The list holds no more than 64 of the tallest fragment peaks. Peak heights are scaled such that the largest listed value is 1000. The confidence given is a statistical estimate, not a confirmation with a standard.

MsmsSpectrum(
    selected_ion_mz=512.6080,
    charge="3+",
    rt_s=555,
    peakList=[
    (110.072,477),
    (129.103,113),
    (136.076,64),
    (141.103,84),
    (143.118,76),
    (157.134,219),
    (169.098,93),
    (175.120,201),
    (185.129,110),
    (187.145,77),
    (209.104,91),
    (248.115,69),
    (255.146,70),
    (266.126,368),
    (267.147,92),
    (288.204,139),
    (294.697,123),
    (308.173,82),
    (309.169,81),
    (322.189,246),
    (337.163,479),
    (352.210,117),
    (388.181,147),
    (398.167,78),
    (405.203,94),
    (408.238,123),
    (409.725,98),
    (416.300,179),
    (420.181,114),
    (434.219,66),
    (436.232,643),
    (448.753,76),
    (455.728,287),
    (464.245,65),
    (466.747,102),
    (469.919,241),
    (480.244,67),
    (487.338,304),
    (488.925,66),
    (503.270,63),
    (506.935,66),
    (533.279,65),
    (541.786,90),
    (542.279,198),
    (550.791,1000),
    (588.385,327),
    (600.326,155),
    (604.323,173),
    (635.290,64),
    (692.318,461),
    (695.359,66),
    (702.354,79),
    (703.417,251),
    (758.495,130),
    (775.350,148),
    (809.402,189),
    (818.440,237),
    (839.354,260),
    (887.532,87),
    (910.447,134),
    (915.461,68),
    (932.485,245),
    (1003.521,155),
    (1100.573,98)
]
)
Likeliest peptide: AGHAVPANDDTAKLR
ID confidence: secure, 99%
Chemical formula: C64H106N22O22
Precursor error: +11.0 ppm
Explained intensity: 66%
Cleavages seen: 14 of 14
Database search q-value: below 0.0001
Protein: H(2)/formate:CoB-CoM heterodisulfide,ferredoxin reductase subunit C2 (hdrC2, Q6LYD7)
Residues: 124-138
Species: Methanococcus maripaludis
Precursor neutral mass: 1534.802 Da
Fragment assignments: 175.120 y1, 288.204 y2, 416.300 y3, 487.338 y4, 588.385 y5, 294.697 y5^2+, 703.417 y6, 352.210 y6^2+, 818.440 y7, 409.725 y7^2+, 932.485 y8, 466.747 y8^2+, 1003.521 y9, 1100.573 y10, 550.791 y10^2+, 600.326 y11^2+, 469.919 y13^3+, 488.925 y14^3+, 266.126 b3, 337.163 b4, 436.232 b5, 267.147 b6^2+, 604.323 b7, 915.461 y8-NH3, 541.786 y10-H2O^2+, 542.279 y10-NH3^2+, 248.115 b3-H2O, 309.169 a4, 408.238 a5, 141.103 int PA-CO, 169.098 int PA, 209.104 int HA, 308.173 int HAV, 398.167 int PAND, 110.072 imm H

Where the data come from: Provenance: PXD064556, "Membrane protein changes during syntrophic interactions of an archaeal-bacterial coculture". The study's record names Nitratidesulfovibrio vulgaris str. Hildenborough and Methanococcus maripaludis S2. Conditions of this sample: material: whole cells; medium: CCMA medium, anaerobic, 37 °C; time: stationary phase. The digesting enzyme was trypsin. The measurements used Orbitrap Exploris 480 as the mass spectrometer and HCD for fragmentation.